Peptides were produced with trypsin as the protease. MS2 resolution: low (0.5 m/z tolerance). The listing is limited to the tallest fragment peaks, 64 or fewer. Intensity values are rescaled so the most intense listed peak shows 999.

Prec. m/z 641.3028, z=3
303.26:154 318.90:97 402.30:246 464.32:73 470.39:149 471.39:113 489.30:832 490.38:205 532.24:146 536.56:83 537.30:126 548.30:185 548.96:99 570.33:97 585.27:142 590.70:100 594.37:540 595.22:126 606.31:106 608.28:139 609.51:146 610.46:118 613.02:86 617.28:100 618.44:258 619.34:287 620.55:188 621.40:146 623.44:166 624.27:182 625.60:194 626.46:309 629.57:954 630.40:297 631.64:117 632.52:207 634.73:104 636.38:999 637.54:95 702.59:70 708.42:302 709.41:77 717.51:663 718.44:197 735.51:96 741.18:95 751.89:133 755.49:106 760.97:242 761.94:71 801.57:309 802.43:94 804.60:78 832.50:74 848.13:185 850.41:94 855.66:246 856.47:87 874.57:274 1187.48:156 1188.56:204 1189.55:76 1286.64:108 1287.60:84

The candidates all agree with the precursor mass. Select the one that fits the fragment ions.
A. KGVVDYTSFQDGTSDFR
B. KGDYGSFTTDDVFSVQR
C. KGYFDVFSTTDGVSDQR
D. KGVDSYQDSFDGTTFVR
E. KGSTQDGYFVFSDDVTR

Candidate B: KGDYGSFTTDDVFSVQR.

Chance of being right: 99%
Fragment assignments: 636.38 = y5 | 489.30 = y4 | 717.51 = b13²⁺ | 594.37 = b11²⁺ | 801.57 = b15-H2O²⁺ | 708.42 = b13-H2O²⁺ | 619.34 = y5-NH3 | 874.57 = b16²⁺ | 618.44 = y5-H2O | 402.30 = y3 | 760.97 = b14²⁺ | 490.38 = y4 M+1 | 1187.48 = b11 | 303.26 = y2 | 470.39 = b9-H2O²⁺ | 585.27 = b11-H2O²⁺ | 608.28 = b6 | 751.89 = b14-H2O²⁺ | 1286.64 = b12 | 755.49 = b7 | 318.90 = y5²⁺ | 735.51 = y6 | 637.54 = y5 M+1 | 850.41 = y7 | 1287.60 = b12 M+1 | 832.50 = y7-H2O | 464.32 = b4